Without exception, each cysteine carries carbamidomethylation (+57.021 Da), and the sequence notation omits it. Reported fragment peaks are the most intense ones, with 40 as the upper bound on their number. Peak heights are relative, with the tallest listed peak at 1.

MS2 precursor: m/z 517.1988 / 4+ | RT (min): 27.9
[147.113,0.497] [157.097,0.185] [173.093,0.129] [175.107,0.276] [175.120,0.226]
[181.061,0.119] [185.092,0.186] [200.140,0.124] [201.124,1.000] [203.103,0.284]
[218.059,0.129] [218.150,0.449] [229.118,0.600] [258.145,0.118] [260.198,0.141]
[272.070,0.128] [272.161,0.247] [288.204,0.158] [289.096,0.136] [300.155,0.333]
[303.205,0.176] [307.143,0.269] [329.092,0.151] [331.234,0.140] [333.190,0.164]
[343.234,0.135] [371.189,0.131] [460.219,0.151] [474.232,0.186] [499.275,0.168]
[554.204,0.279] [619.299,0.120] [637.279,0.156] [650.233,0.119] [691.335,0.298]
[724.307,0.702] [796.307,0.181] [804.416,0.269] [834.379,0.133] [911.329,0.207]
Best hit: VECGAGHFCHDNQSCCK
Assignment confidence: 0.90
Could also be: none
Modifications: only the fixed ones; Precursor error: +0.1 ppm; Share of listed intensity explained: 33%; Protein match: Progranulin (Grn, P23785); Protein's organism: Rattus norvegicus; Measured neutral mass: 2064.766 Da; Cleavage: one end was not made by the enzyme; Order not shown by the fragments: V1-E2, C3-H10, N12-Q13, S14-C15
Fragment annotation:
m/z 147.113: y1
m/z 307.143: y2
m/z 554.204: y4
m/z 796.307: y6
m/z 911.329: y7
m/z 229.118: b2
m/z 201.124: a2
m/z 289.096: int CGA

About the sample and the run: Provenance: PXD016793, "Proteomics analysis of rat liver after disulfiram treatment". The sample is from Rattus norvegicus. Conditions of this sample: strain: Sprague-Dawley; material: liver; treatment: disulfiram; dose: 100 mg/kg body weight; medium: standard diet; time: 12 weeks. Enzyme: trypsin. Instrument: Q Exactive; fragmentation: HCD.